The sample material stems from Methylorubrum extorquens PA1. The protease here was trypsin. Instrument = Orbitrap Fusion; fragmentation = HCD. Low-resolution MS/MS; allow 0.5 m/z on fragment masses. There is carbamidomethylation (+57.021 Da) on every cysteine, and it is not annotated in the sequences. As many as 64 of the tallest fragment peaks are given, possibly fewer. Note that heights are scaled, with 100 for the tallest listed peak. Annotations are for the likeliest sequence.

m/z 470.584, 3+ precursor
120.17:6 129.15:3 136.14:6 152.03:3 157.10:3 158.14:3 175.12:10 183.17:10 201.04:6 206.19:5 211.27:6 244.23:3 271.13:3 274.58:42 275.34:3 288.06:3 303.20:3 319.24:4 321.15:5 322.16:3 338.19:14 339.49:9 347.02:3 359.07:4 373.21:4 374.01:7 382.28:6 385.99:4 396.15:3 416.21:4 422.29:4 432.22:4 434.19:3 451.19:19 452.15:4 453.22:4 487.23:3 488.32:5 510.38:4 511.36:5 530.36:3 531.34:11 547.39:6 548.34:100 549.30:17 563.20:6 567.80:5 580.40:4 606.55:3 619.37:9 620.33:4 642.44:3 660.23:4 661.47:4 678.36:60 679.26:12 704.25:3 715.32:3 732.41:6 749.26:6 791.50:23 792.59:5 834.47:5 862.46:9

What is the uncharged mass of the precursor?
1408.730 Da, i.e. (m/z − 1.00728) × 3.

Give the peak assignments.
[(175.12, "y1"), (338.19, "y2"), (451.19, "y3"), (548.34, "y4"), (274.58, "y4 2+"), (619.37, "y5"), (732.41, "y6"), (288.06, "b2"), (416.21, "b3"), (563.20, "b4"), (678.36, "b5"), (339.49, "b5 2+"), (791.50, "b6"), (862.46, "b7"), (157.10, "y1-H2O"), (321.15, "y2-NH3"), (530.36, "y4-H2O"), (531.34, "y4-NH3"), (271.13, "b2-NH3"), (120.17, "imm(F)"), (136.14, "imm(Y)"), (452.15, "y3 13C"), (549.30, "y4 13C"), (620.33, "y5 13C"), (679.26, "b5 13C"), (792.59, "b6 13C")]

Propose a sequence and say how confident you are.
MRQFDLAPLYR
Estimated confidence: high, 99%
Lower-ranked matches: none close

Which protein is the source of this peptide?
Heat shock protein Hsp20 (Mchl_5016, B7KTG1), residues 1 to 11.

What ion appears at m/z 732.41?
m/z 732.41, ion y6, the last 6 residues (LAPLYR), charge 1+.

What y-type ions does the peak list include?
y1, y2, y3, y4, y5 and y6.

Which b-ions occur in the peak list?
b2, b3, b4, b5, b6 and b7.